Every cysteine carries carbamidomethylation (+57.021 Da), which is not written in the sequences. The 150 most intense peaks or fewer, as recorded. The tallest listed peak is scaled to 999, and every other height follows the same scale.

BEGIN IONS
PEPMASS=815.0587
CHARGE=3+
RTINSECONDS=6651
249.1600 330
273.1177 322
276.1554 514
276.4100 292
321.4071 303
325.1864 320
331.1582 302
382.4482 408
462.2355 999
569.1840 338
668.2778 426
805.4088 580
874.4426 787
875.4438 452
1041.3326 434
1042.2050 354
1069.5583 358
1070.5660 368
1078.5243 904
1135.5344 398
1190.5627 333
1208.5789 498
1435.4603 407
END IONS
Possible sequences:
1. YLERPSQFGGTECIETLWEK (prob. 0.90)
PTMs: only the fixed ones
Theoretical neutral mass: 2442.1526 Da
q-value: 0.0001
Neutral mass: 2442.154 Da
Annotation:
m/z 249.1600: a2+
m/z 276.1554: y2+
m/z 462.2355: y3+
m/z 805.4088: y6+
m/z 874.4426: b7+
m/z 875.4438: b7+ 13C
m/z 1078.5243: b9+

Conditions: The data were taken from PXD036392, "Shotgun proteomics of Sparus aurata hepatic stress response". This sample is of Sparus aurata origin. Liver proteins extracted in urea/thiourea/CHAPS, cleaned up, SP3 digestion with Trypsin/LysC; 500 ng peptides on nanoLC (50 cm C18 EASY-Spray) coupled to Q Exactive, positive-mode DDA top-10 HCD, label-free. The sample: material: liver; trial: net handling; time: 45 days. Peptides were produced with trypsin as the protease. For these measurements the instrument was Q Exactive.